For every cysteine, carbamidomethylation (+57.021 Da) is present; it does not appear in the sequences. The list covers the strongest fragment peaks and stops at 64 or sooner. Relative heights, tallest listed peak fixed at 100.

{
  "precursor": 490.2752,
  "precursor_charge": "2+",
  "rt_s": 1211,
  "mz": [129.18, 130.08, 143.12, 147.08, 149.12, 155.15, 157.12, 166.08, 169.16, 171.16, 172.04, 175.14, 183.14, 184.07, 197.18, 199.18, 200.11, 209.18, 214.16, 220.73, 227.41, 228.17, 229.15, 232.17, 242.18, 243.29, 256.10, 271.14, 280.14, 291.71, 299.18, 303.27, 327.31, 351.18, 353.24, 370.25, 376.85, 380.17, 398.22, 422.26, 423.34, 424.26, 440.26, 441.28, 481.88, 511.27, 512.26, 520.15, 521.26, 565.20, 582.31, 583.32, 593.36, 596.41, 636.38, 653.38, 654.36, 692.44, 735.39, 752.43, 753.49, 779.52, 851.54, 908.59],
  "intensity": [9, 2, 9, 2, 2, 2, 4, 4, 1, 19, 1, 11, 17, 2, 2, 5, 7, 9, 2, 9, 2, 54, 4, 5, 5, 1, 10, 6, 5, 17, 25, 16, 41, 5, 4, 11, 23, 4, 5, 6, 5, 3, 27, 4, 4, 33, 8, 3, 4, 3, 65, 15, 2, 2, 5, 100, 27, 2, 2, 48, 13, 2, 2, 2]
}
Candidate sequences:
#1 AGVVAAAHAGR (99%)
Mods: none
Calculated monoisotopic mass: 978.5359 Da
Cleavages seen: 9 of 10
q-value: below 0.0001
Taxon: Mycolicibacterium smegmatis
Peak annotations:
ion	m/z
y1	175.14
y2	232.17
y3	303.27
y4	440.26
y5	511.27
y5^2	256.10
y6	582.31
y6^2	291.71
y7	653.38
y8	752.43
y8^2	376.85
b2	129.18
b3	228.17
b5	398.22
y1-18	157.12
y2-18	214.16
y4-18	422.26
y7-17	636.38
y8-17	735.39
b5-18	380.17
a3	200.11
a4	299.18
a5	370.25
b4 or y7^2	327.31
y5+i	512.26
y6+i	583.32
y7+i	654.36
y8+i	753.49

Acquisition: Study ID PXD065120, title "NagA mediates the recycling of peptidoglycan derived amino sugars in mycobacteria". The biological material was derived from Mycolicibacterium smegmatis. Experimental condition: material: whole cells; medium: Middlebrook 7H9; time: mid-exponential phase (OD600 0.8); genotype: wild type. Digested with trypsin. The spectra were recorded on Orbitrap Fusion. Fragment tolerance: 0.5 m/z.